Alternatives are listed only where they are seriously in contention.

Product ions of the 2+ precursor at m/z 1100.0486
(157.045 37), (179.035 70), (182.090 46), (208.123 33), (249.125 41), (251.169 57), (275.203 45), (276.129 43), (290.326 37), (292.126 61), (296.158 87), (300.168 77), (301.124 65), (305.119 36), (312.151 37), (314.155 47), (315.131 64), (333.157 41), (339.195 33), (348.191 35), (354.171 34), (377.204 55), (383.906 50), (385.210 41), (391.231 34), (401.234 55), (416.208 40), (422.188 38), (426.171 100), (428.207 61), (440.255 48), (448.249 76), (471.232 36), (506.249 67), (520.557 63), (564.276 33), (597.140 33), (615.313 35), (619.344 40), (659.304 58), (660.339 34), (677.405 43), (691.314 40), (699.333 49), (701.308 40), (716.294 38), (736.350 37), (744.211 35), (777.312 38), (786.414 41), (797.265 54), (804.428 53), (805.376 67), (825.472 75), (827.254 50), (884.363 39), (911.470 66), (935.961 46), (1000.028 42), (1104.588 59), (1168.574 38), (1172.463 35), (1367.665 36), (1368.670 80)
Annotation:
377.204 → y(3) +ETK
1367.665 → y(12)
619.344 → y(5)-H2O
804.428 → y(7)-H2O
911.470 → b(8)-H2O
Candidate: LYQDAQLPSVDFQGFLETK
Estimated probability: 60%

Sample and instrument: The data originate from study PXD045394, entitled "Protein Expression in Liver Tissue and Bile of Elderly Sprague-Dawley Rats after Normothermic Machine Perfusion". In terms of species, the sample is from Rattus norvegicus. Proteolysis was carried out with trypsin. Tandem mass spectra were obtained on impact II.